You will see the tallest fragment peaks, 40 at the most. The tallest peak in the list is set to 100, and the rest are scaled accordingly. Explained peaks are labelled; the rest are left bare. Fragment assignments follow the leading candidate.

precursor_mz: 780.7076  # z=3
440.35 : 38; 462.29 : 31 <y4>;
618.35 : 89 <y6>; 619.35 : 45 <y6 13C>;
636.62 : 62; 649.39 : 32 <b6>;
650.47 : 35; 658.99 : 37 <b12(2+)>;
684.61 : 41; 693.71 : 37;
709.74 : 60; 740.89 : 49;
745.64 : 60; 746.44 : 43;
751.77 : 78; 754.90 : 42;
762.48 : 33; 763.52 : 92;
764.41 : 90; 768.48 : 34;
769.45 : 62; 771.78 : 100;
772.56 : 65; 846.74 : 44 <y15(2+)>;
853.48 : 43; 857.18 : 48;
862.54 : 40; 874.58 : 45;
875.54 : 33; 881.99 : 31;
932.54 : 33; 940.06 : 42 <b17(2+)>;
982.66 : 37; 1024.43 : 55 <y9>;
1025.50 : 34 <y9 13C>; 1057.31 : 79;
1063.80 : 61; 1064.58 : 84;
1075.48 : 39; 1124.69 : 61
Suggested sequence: SKYNGVDPQDVIDQYGVDATR (confidence 90%)
Calculated mass: 2339.1030 Da
Error: -0.9 ppm
Matched intensity: 20%
Measured neutral mass: 2339.101 Da
Order not fixed by the main ion series: S1-V6, D7-I12, D13-Y15, G16-V17, D18-R21

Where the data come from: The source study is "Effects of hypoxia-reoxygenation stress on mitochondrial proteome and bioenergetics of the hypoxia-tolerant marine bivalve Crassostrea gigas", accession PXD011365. The biological material was derived from Magallana gigas. Conditions of this sample: material: gill mitochondria; extract: phosphoprotein-enriched mitochondrial proteins. Peptides were produced with trypsin as the protease. Fragment m/z values are accurate only to about 0.5.